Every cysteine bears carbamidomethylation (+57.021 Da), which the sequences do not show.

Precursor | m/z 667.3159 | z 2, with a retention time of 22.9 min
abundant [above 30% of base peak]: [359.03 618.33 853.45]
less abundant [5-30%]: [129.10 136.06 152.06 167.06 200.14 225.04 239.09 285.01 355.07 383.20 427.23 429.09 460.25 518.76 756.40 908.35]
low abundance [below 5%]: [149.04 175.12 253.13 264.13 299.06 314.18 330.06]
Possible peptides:
#1 AKNS[Phospho]PPQAPSTR | firm, 99%
Modified residues: phosphorylation on S4
Molecular formula: C52H89N18O21P
Monoisotopic mass: 1332.6187 Da
Mass error: -1.1 ppm
Intensity explained: 44%
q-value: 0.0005
Protein: Serine/threonine-protein kinase 11-interacting protein (STK11IP, Q8N1F8)
Protein positions: 758-769
Observed mass: 1332.617 Da
Stretches of unproven order: A1-K2, P6-A8, P9-T11
Peak annotations:
175.12: y1
460.25: y4
756.40: y7
853.45: y8
427.23: y8^2
200.14: b2
314.18: b3
518.76: y10-H3PO4^2
383.20: b4-H3PO4
618.33: parent-H3PO4^2

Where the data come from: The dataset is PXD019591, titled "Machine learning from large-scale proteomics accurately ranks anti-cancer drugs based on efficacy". Sample source (organism): Homo sapiens. Conditions of this sample: material: cancer cell line. Protease used: trypsin. Measured on Q Exactive Plus.